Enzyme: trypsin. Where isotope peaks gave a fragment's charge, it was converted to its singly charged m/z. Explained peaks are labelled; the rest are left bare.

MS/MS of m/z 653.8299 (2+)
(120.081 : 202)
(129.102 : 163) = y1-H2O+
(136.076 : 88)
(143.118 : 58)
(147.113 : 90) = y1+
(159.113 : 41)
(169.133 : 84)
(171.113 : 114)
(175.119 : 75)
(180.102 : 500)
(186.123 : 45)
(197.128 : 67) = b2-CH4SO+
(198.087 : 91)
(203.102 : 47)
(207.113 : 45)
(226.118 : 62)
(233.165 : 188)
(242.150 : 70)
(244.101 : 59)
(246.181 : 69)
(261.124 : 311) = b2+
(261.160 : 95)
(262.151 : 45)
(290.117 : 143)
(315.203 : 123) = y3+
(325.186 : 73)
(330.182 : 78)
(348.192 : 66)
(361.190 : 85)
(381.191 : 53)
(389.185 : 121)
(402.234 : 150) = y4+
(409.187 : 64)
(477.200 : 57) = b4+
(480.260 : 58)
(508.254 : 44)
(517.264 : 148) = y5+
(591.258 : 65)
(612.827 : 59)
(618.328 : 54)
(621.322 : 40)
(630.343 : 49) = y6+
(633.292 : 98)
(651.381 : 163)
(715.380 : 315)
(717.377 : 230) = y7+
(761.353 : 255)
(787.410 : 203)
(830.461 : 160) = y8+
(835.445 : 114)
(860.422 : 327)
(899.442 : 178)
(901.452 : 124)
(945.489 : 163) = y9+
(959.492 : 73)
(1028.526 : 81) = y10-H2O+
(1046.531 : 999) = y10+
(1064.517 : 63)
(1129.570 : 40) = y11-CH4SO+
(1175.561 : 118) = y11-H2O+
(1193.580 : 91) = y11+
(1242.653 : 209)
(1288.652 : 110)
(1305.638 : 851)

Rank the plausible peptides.
LM[+15.9949]TDLSIDSPAK (99%)

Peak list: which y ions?
y1, y3, y4, y5, y6, y7, y8, y9, y10 and y11.